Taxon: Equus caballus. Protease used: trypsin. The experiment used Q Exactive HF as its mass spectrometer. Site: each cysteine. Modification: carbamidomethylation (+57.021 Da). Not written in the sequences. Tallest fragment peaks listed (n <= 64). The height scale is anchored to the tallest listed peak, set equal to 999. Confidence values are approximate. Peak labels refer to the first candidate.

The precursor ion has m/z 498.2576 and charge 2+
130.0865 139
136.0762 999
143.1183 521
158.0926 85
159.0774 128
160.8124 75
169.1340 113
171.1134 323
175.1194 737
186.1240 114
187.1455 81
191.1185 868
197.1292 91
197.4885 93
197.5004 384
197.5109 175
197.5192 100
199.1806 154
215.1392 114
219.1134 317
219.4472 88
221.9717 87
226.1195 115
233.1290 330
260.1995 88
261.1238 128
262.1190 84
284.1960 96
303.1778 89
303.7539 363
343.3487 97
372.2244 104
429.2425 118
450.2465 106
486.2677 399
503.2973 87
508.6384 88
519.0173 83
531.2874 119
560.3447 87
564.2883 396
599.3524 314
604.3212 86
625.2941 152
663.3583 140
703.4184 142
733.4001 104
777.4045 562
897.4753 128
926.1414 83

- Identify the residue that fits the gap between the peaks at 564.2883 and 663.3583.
  With a residue mass of 99.0684, valine (V) matches the gap of 99.0700.

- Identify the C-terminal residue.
  Arginine (R)

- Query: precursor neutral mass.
  Evaluating 2 × (m/z − 1.00728) gives 994.501 Da.

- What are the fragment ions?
  175.1194 = y1 +R, 303.1778 = y2 +Q, 450.2465 = y3 +F, 564.2883 = y4 +N, 663.3583 = y5 +V, 777.4045 = y6 +N, 219.1134 = b2 +AF, 158.0926 = y1-NH3, 191.1185 = a2

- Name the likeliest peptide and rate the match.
  AFNVNFQR, probability 0.99

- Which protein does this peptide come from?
  Integrin beta (ITGB2, A0A5F5PN54), residues 215 to 222.

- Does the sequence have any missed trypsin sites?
  No missed sites.

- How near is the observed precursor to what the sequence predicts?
  Calculated m/z: 498.2565; error: +2.2 ppm.